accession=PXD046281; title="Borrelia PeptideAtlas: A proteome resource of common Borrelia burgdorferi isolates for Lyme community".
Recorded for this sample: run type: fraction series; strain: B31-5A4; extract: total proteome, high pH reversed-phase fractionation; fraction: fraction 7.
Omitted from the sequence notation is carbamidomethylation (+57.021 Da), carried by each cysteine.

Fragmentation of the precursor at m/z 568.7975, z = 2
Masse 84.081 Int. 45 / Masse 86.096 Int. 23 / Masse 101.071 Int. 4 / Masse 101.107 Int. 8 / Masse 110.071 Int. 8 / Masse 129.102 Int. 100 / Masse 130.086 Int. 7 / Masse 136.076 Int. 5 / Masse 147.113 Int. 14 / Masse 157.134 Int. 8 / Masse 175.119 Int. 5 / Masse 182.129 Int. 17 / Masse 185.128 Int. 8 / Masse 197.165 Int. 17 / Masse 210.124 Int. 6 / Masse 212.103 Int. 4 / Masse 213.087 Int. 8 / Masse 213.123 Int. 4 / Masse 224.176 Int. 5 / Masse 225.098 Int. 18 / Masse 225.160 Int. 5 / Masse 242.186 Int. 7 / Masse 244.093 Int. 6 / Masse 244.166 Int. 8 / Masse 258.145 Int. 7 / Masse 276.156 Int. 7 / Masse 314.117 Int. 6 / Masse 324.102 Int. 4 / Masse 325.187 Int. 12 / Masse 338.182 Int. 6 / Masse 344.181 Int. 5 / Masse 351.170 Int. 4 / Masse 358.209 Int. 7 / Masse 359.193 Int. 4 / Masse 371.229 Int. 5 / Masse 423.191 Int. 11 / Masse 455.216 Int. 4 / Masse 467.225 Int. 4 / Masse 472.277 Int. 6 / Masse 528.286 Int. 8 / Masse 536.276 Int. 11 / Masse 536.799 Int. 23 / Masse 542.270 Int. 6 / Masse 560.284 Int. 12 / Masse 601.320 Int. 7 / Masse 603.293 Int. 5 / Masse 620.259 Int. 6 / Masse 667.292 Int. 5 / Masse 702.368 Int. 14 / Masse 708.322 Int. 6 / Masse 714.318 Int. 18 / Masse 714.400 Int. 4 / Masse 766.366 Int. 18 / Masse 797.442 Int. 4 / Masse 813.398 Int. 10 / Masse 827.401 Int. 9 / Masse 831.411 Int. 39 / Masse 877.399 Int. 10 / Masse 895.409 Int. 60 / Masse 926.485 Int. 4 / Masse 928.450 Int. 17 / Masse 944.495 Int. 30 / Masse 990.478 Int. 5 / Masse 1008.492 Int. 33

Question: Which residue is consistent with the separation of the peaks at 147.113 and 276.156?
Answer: The residue mass of glutamate (E) is 129.043, which matches the gap of 129.043.

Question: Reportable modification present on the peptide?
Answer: Yes, the peptide bears oxidation on M7.

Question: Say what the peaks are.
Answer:
mz,ion
147.113,y1
276.156,y2
423.191,y3
536.276,y4
766.366,y6
895.409,y7
1008.492,y8
242.186,b2
371.229,b3
472.277,b4
601.320,b5
714.400,b6
990.478,b8
129.102,y1-H2O
130.086,y1-NH3
258.145,y2-H2O
359.193,y3-CH4SO
702.368,y6-CH4SO
831.411,y7-CH4SO
877.399,y7-H2O
944.495,y8-CH4SO
224.176,b2-H2O
225.160,b2-NH3
797.442,b7-CH4SO
926.485,b8-CH4SO
101.107,a1
536.799,p-CH4SO++
560.284,p-NH3++
344.181,int(IET)
84.081,K-NH3 immonium
86.096,L/I immonium

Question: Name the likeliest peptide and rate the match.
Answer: KIETELM(+15.99)EK - confident

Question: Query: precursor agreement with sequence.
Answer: The calculated m/z equals 568.7970; accordingly, the error equals +0.9 ppm.